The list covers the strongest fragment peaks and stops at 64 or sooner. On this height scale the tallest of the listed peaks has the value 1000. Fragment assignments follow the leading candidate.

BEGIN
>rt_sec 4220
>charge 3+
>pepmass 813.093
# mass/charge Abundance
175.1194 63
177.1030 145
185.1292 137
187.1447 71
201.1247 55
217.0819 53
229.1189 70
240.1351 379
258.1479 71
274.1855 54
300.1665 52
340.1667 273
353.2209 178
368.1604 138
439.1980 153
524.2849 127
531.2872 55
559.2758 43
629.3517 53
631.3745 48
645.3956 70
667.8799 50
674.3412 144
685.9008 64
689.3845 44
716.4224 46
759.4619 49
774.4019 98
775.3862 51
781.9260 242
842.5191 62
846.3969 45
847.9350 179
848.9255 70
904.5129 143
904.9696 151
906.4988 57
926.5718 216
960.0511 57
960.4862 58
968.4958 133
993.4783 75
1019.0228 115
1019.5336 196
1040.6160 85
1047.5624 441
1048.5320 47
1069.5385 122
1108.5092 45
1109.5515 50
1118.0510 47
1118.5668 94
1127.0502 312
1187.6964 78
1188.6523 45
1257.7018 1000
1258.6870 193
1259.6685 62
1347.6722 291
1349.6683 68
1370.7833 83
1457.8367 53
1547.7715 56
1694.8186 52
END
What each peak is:
- y1, 175.1194
- y2, 274.1855
- y4, 531.2872
- y6, 846.3969
- y7, 993.4783
- y8, 1108.5092
- y10, 1347.6722
- y10++, 674.3412
- y12, 1547.7715
- y12++, 774.4019
- y13++, 847.9350
- y15++, 968.4958
- y16++, 1019.0228
- y17++, 1069.5385
- y18++, 1127.0502
- b2, 185.1292
- y18-H2O++, 1118.0510
- y18-NH3++, 1118.5668
- b9-NH3, 960.4862
- y16++ isotope, 1019.5336
Proposed peptide: AIDTTQLFSLPK[Methyl]DFWEQEVR
Conf.: 0.85
Calculated mass: 2436.2325 Da
Share of listed intensity explained: 30%
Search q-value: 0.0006
Protein match: Phosphoenolpyruvate carboxykinase [GTP], mitochondrial (PCK2, Q16822)
Residues: 589-608
Measured neutral mass: 2436.257 Da

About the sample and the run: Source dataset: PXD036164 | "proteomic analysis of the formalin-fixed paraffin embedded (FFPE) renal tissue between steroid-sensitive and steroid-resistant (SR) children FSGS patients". Sample: Homo sapiens. Conditions of this sample: material: kidney biopsy, formalin-fixed paraffin-embedded; clinical group: focal segmental glomerulosclerosis (children). For digestion, trypsin was used. MS instrument: Q Exactive HF | fragmentation: HCD.